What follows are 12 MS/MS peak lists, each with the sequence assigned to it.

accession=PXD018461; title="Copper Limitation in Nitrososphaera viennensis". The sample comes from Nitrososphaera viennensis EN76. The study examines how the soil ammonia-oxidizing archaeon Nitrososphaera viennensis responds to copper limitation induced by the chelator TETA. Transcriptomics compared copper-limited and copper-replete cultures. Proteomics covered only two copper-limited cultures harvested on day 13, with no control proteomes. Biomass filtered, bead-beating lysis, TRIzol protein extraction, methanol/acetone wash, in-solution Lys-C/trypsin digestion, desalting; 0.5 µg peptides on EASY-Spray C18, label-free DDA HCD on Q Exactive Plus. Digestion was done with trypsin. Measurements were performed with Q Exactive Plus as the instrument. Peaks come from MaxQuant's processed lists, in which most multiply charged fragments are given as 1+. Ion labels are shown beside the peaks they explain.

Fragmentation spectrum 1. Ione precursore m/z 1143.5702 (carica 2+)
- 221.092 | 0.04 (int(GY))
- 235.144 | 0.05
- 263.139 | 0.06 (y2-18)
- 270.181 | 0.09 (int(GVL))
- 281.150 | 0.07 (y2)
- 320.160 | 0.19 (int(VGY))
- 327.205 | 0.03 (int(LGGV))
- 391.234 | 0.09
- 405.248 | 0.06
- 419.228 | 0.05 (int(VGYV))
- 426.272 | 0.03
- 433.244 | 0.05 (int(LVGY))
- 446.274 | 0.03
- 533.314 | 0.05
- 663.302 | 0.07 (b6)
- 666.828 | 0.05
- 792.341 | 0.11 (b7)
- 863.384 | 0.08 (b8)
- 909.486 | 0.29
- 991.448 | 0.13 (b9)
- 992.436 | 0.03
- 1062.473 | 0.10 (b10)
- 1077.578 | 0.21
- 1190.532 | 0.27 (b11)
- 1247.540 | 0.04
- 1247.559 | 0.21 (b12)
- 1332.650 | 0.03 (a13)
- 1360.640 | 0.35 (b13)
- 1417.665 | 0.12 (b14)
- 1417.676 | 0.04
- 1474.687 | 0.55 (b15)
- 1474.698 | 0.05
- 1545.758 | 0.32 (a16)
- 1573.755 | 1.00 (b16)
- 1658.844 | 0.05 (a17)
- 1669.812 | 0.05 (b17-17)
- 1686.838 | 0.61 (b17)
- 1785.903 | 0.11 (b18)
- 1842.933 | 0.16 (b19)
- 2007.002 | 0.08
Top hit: GIMSHHEAQAQGLGGVLVGYVY, probability 99%
Elemental formula: C102H156N28O30S; Bond coverage: 15 of 21; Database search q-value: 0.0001; Measured neutral mass: 2285.126 Da; Order not fixed by the main ion series: G1-H6, V21-Y22

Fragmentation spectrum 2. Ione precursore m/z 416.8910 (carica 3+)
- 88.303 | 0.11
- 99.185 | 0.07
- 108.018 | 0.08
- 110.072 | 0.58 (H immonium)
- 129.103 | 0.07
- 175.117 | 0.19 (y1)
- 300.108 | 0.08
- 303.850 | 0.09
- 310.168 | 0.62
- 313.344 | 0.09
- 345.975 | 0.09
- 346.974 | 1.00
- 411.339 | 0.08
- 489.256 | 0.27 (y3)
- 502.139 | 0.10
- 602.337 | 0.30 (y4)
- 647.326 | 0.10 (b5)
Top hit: [Gln->pyro-Glu]-QRELHLQWR, probability 90%
Elemental formula: C56H85N19O14; Bond coverage: 3 of 8; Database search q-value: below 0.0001; Measured neutral mass: 1247.651 Da; Order not fixed by the main ion series: Q1-H5, Q7-W8

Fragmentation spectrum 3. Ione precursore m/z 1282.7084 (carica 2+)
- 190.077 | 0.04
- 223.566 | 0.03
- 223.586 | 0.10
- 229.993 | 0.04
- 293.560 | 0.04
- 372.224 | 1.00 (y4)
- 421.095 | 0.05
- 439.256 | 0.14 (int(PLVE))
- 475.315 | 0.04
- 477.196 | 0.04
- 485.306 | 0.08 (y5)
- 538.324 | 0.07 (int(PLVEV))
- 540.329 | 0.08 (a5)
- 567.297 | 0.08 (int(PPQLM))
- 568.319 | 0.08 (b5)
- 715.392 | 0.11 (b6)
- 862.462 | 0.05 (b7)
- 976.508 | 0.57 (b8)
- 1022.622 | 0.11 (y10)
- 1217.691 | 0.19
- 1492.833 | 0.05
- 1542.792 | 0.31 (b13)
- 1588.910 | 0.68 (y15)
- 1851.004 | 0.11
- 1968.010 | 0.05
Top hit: FIGLHFFNPPQLMPLVEVIPGAK, probability 90%
Elemental formula: C125H190N28O28S; Bond coverage: 7 of 22; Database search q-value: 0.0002; Measured neutral mass: 2563.402 Da; Order not fixed by the main ion series: F1-H5, P9-M13, P14-V18, P20-K23

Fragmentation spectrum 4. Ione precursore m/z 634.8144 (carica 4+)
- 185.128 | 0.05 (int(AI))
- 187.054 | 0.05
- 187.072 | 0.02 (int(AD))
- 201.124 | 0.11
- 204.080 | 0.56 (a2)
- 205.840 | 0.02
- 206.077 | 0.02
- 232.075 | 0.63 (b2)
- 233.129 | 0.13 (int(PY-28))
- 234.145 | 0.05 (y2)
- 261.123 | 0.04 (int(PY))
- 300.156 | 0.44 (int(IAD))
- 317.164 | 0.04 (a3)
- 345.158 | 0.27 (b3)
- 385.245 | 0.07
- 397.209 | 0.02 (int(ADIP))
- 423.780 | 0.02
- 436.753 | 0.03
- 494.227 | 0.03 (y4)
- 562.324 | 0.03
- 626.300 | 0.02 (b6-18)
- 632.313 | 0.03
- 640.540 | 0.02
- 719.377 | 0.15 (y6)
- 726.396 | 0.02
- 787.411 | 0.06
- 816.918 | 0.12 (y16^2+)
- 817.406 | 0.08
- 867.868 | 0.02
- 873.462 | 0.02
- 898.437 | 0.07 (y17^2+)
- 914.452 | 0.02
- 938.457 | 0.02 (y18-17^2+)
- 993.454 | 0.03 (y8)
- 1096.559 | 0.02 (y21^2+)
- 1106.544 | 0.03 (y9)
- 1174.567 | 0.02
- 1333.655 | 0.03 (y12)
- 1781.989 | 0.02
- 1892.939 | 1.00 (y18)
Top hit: C[Carbamidomethyl]AIADIPYGGGKGGIIC[Carbamidomethyl]NPKEMSK, probability 90%
Elemental formula: C108H178N30O34S3; Bond coverage: 11 of 23; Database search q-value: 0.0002; Measured neutral mass: 2535.228 Da; Order not fixed by the main ion series: C1-A2, A4-I6, G9-K12, G13-I15, C17-N18, P19-K20, E21-M22, S23-K24

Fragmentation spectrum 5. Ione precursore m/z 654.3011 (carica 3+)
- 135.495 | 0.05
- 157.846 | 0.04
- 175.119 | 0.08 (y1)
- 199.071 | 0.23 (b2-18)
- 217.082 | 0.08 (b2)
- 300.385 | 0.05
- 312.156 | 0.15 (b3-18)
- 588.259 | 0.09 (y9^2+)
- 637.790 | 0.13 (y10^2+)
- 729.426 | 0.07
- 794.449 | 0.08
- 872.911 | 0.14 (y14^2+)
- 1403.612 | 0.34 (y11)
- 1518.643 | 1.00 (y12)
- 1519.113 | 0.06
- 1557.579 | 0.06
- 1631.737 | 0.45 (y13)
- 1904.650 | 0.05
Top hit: ESLLDEVYRMGEGFC[Carbamidomethyl]R, probability 90%
Elemental formula: C83H129N23O28S2; Bond coverage: 7 of 15; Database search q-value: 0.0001; Measured neutral mass: 1959.881 Da; Order not fixed by the main ion series: E1-S2, Y8-C15

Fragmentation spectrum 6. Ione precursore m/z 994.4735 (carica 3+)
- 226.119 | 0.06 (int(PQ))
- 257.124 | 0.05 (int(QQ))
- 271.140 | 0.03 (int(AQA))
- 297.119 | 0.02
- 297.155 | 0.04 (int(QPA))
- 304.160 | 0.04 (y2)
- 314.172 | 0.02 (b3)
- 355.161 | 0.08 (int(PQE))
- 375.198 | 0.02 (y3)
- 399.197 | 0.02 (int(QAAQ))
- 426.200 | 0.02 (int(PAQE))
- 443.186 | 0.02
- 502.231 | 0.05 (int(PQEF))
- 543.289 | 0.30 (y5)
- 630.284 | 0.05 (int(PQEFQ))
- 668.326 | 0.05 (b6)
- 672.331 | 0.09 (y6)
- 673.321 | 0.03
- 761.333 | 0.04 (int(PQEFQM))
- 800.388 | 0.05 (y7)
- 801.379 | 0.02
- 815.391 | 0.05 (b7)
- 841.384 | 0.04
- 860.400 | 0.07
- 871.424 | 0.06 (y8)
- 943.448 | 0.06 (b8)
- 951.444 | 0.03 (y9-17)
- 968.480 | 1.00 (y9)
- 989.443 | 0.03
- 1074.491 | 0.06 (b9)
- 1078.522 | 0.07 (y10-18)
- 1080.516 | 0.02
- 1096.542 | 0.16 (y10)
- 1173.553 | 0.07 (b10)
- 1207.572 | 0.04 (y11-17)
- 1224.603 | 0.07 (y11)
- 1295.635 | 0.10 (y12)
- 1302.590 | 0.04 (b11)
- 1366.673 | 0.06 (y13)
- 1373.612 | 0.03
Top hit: AELPQEFQMVEGGAQAAQQPAQEPAAER, probability 99%
Elemental formula: C126H197N37O45S; Bond coverage: 18 of 27; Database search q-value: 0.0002; Measured neutral mass: 2980.399 Da; Order not fixed by the main ion series: A1-L3, P4-E6, G12-Q15, P24-A25, E27-R28

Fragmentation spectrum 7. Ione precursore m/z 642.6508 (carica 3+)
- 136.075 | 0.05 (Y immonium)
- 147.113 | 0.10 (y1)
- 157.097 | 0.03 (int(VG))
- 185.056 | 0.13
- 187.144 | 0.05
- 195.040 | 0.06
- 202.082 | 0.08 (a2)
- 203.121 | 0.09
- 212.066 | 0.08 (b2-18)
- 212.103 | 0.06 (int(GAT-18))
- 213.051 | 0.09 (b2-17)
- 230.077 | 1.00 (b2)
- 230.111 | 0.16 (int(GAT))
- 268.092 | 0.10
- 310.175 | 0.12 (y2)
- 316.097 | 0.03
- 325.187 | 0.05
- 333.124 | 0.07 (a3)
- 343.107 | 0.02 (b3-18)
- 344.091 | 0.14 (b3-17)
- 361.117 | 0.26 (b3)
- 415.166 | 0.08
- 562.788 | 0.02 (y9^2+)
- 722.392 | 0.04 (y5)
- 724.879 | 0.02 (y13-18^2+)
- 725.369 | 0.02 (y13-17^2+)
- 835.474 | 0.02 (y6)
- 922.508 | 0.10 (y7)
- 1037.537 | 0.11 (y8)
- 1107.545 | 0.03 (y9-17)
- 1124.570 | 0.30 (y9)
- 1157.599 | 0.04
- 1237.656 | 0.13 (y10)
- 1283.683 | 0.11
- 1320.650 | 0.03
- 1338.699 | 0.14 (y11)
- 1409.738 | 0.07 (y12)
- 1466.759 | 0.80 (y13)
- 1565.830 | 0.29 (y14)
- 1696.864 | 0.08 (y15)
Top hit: DNMVGATLSDSLRQQYK, probability 99%
Elemental formula: C80H132N24O29S; Bond coverage: 13 of 16; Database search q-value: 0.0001; Measured neutral mass: 1924.931 Da; Order not fixed by the main ion series: D1-N2, R13-Q15

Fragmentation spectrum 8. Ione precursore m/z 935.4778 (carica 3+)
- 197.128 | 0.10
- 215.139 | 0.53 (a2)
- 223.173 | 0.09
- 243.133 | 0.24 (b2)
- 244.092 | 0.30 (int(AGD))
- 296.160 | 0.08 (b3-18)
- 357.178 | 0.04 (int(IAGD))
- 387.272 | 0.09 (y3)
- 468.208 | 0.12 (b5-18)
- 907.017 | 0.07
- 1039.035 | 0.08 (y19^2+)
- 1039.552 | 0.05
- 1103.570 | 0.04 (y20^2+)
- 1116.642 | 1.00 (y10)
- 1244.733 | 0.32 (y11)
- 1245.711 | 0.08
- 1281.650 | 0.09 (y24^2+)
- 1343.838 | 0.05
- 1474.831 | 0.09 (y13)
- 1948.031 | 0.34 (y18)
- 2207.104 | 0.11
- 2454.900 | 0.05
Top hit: EIAGDIEEGADMVMVKPGLAYLDLVR, probability 90%
Elemental formula: C123H202N30O40S2; Bond coverage: 8 of 25; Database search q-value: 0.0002; Measured neutral mass: 2803.412 Da; Order not fixed by the main ion series: E1-I2, A3-I6, G9-V13, M14-V15, P17-D23, L24-R26

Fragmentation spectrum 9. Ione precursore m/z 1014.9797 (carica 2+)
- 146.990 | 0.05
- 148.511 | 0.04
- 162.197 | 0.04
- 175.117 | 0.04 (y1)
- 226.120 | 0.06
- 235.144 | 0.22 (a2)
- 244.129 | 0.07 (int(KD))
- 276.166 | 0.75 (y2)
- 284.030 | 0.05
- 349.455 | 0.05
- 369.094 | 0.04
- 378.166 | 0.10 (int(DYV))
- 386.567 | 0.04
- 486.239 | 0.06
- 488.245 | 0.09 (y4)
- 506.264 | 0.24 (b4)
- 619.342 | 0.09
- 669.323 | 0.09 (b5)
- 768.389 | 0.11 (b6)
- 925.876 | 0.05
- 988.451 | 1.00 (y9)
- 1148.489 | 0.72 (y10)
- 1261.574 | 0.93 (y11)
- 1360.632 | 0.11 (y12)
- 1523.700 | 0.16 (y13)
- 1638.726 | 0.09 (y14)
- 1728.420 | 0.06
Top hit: YVKDYVLC[Carbamidomethyl]PVC[Carbamidomethyl]GSPDTR, probability 99%
Elemental formula: C88H137N23O28S2; Bond coverage: 9 of 16; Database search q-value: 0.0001; Measured neutral mass: 2027.945 Da; Order not fixed by the main ion series: Y1-K3, P9-S13, P14-D15

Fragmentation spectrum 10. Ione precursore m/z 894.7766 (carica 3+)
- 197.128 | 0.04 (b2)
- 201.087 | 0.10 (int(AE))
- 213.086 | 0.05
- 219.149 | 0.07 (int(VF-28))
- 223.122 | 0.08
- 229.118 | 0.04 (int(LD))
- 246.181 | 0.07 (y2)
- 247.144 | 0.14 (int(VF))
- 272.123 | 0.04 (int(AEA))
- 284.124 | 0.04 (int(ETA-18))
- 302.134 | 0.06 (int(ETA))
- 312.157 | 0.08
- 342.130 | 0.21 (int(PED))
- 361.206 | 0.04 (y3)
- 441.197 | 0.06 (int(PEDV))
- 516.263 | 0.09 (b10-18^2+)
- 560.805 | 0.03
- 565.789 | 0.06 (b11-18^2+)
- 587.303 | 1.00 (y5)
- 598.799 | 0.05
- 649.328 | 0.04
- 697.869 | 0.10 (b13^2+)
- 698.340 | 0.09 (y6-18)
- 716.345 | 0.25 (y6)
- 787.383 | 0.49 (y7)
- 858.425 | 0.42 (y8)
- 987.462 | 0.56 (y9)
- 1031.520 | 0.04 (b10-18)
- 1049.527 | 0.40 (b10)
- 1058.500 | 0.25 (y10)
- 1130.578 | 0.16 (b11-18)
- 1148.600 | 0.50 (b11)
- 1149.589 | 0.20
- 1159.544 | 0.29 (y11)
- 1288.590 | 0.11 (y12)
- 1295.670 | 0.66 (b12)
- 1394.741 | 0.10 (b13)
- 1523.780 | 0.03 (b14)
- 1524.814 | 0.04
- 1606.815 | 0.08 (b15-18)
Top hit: VPVLDGHTETVFVETAEAAEPEDVK, probability 99%
Elemental formula: C118H184N28O43; Bond coverage: 14 of 24; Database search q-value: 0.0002; Measured neutral mass: 2681.308 Da; Order not fixed by the main ion series: V1-P2, V3-T10, P21-E22, V24-K25

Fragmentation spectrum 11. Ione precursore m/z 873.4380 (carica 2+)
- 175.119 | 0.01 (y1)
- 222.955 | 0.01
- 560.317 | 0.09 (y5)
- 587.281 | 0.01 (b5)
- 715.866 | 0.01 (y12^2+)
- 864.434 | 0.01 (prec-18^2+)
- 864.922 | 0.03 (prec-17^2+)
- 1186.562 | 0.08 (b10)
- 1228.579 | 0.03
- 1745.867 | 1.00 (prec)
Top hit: ISDRDELEIDLASNR, probability 90%
Elemental formula: C71H120N22O29; Bond coverage: 4 of 14; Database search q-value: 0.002; Measured neutral mass: 1744.861 Da; Order not fixed by the main ion series: I1-D3, R4-D5, E6-D10, L11-N14

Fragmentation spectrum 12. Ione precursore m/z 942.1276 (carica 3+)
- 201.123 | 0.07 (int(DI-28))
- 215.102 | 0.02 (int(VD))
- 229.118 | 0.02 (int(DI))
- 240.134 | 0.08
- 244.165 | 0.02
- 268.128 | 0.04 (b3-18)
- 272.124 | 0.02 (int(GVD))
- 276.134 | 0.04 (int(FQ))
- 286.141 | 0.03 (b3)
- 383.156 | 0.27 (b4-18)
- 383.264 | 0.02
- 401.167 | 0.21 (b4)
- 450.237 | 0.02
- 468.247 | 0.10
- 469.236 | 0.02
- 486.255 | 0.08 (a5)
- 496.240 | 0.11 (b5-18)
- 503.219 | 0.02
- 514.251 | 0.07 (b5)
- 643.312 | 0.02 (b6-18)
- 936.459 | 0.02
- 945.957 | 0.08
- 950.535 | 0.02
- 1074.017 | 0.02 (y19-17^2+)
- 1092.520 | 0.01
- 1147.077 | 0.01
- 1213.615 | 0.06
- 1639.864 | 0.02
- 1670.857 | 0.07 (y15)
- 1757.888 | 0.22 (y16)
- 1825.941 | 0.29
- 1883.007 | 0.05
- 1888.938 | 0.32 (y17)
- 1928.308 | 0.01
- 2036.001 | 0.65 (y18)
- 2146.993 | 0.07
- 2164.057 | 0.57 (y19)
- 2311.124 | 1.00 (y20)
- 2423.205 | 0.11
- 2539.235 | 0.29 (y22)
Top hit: EGVDIFQFMSSSSSSERPTQHIARK, probability 90%
Elemental formula: C120H190N36O41S; Bond coverage: 8 of 24; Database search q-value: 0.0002; Measured neutral mass: 2823.361 Da; Order not fixed by the main ion series: E1-V3, S11-K25